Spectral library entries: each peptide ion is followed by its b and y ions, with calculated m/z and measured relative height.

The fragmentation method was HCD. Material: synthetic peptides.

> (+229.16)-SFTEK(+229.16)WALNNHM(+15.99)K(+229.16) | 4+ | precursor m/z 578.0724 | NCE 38
654.87  100 b7^2
376.28  92 y1
526.31  81 b5^2
825.46  69 b10^2
768.43  65 b9^2
619.35  56 b6^2
711.41  50 b8^2
523.31  40 y2
330.69  31 y3^2
317.20  10 b1
565.32  8 b3
694.36  8 b4
387.71  6 y4^2
464.27  6 b2
582.32  6 y10^3
660.37  6 y3
616.01  4 y11^3
444.73  2 y5^2
645.34  2 b12^3
774.41  2 y4

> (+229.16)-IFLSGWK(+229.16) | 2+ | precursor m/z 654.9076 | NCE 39
343.25  100 b1
706.41  73 y4
490.32  70 b2
966.56  62 y6
376.28  55 y1
619.38  44 y3
603.41  42 b3
819.49  35 y5
690.44  26 b4
562.36  22 y2
747.46  18 b5
933.54  9 b6

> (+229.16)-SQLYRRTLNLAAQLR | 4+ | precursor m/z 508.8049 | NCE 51
175.12  100 y1
445.26  95 b2
558.34  80 b3
487.30  70 y4
317.20  38 b1
454.60  25 b9^3
288.20  22 y2
416.26  22 y3
681.40  17 b9^2
721.41  15 b4
492.29  11 b10^3
439.26  10 b5^2
671.42  10 y6
345.21  6 b6^3
624.37  6 b8^2
785.46  5 y7
999.59  5 y9
515.97  4 b11^3
773.46  4 b11^2
737.93  3 y12^2

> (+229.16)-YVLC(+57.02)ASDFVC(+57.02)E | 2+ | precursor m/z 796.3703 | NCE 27
308.09  100 y2
1284.65  55 b9
1038.51  53 b7
1185.58  45 b8
605.39  17 b3
836.45  13 b5
765.42  12 b4
407.16  10 y3
923.49  8 b6
492.30  5 b2

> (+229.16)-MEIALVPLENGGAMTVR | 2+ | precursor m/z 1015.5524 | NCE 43
490.25  100 b2
674.37  81 b4
603.34  50 b3
787.46  38 b5
361.21  36 b1
175.12  28 y1
1144.58  24 y11
886.53  15 b6
805.40  14 y8
274.19  7 y2
1243.65  6 y12
1427.77  6 y14
691.36  5 y7
375.24  4 y3
1356.73  4 y13
506.28  3 y4
634.33  3 y6
934.44  3 y9
577.31  2 y5
1540.85  2 y15
1047.53  1 y10

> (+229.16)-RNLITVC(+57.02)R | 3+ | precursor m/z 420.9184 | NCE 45
175.12  100 y1
250.66  53 b2^2
535.27  49 y4
193.64  48 b1^2
335.15  33 y2
307.20  29 b3^2
363.74  17 b4^2
386.27  17 b1
434.22  15 y3
648.35  14 y5
414.27  9 b5^2
875.48  9 y7
500.31  8 b2
613.40  6 b3

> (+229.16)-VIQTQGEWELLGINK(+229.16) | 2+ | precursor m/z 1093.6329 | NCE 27
660.42  100 y4
490.32  78 y2
329.24  72 b1
442.32  69 b2
570.38  55 b3
376.28  46 y1
799.49  45 b5
985.55  43 b7
773.51  42 y5
886.59  40 y6
671.43  33 b4
1015.63  25 y7
1300.67  24 b9
1201.71  23 y8
1526.84  20 b11
1387.78  18 y10
1413.76  17 b10
603.40  16 y3
1171.63  16 b8
856.51  12 b6
1515.84  10 y11
1616.88  10 y12
1583.86  9 b12
1696.95  9 b13
1744.94  7 y13
1858.03  6 y14
1330.76  4 y9
1810.99  4 b14

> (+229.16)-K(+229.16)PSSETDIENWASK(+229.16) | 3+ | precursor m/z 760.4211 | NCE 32
602.33  100 b7^2
534.34  48 y3
723.40  41 b9^2
780.42  41 b10^2
463.31  36 y2
658.88  24 b8^2
376.28  23 y1
834.47  22 y5
720.42  20 y4
963.51  17 y6
587.43  15 b1
873.46  11 b11^2
294.22  10 b1^2
494.30  8 b5^2
1076.59  8 y7
908.98  7 b12^2
1203.66  7 b7
544.82  6 b6^2
1292.67  4 y9
386.26  3 b3^2
1191.62  3 y8
1445.79  3 b9
1559.83  3 b10

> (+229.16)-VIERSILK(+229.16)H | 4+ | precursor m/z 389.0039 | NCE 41
156.08  100 y1
364.24  40 b4^2
329.24  39 b1
442.32  25 b2
571.37  23 b3
407.75  21 b5^2
513.33  14 y2
464.29  7 b6^2
626.42  4 y3
1040.67  4 b7
257.17  3 y2^2
520.84  3 b7^2
612.88  3 y8^2
556.34  2 y7^2
727.47  2 b4
927.58  2 b6

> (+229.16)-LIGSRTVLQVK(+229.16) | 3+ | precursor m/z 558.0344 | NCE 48
376.28  100 y1
343.25  92 b1
475.34  53 y2
456.34  49 b2
513.36  37 b3
716.49  31 y4
603.40  27 y3
599.38  22 b9^2
600.39  22 b4
429.27  14 b6^2
378.75  12 b5^2
815.56  9 y5
478.81  8 b7^2
665.42  6 y10^2
535.35  5 b8^2
1069.69  5 b8
916.60  4 y6

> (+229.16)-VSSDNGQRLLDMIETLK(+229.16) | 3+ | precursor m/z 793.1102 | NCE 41
376.28  100 y1
618.33  68 b4
707.88  56 b11^2
329.24  45 b1
590.41  34 y3
719.45  29 y4
489.36  28 y2
789.39  24 b6
963.57  21 y6
416.27  20 b2
917.45  19 b7
503.30  18 b3
773.40  16 b12^2
832.53  15 y5
537.28  14 b8^2
1078.60  12 y7
880.50  11 y13^2
894.46  11 b14^2
1414.75  11 b11
1191.69  9 y8
829.94  4 b13^2
1025.05  4 y16^2
593.82  3 b9^2
1304.77  3 y9

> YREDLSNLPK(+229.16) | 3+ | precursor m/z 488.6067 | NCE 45
473.33  100 y2
376.28  92 y1
564.24  61 b4
878.40  23 b7
237.17  16 y2^2
320.17  8 b2
677.33  7 b5
764.36  6 b6
449.21  5 b3
282.62  2 b4^2